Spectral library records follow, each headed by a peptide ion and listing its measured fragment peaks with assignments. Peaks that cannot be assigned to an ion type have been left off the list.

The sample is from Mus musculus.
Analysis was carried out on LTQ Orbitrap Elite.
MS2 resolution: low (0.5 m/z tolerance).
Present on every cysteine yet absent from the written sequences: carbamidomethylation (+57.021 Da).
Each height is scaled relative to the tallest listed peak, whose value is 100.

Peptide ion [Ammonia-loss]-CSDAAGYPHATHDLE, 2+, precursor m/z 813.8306
346.14 7 b3
417.01 35 b4
488.31 30 b5
513.38 7 y4
545.13 74 b6
546.30 17 b6 iso1
606.05 9 y11++
614.51 13 y5
668.37 6 y6-NH3
680.25 12 a7
708.34 12 b7
733.59 12 y14-H2O++
740.44 52 b14++
777.43 7 a8
804.75 42 parent-H2O++
901.49 10 y8-H2O
919.48 100 y8
920.55 48 y8 iso1
942.42 6 b9
1013.54 9 b10
1114.68 7 b11
1139.54 53 y10
Estimated confidence: 99%